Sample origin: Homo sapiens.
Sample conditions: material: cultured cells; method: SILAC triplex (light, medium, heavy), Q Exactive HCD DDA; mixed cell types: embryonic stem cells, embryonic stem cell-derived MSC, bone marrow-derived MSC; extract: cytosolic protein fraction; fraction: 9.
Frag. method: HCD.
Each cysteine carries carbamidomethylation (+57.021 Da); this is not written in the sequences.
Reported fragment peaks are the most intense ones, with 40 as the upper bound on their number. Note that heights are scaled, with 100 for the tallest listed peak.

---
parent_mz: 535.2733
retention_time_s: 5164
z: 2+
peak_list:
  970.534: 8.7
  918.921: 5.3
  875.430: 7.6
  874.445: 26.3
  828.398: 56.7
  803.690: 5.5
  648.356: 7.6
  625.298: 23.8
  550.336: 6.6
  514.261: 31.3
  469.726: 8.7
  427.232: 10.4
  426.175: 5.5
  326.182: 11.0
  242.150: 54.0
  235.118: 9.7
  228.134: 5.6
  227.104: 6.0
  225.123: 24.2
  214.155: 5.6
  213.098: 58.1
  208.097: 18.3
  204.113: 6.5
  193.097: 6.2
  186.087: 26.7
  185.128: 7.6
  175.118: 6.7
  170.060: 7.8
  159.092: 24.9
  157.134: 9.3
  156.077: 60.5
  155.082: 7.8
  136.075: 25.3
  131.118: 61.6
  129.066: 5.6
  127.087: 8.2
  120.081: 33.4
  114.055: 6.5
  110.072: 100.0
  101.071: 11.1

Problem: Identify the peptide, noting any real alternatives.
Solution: LQWQSTLGH
Posterior probability: 0.99

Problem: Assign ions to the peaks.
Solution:
156.08  y1
213.10  y2
326.18  y3
427.23  y4
514.26  y5
828.40  y7
242.15  b2
469.73  y8-18(2+)
225.12  b2-17
214.16  a2
101.07  imm. Q
110.07  imm. H
159.09  imm. W

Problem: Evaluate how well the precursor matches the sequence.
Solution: The m/z calculates to 535.2749, so the error is -3.0 ppm.

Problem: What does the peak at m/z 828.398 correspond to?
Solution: The ion at m/z 828.398 is y7, corresponding to the last 7 residues (WQSTLGH), charge 1+.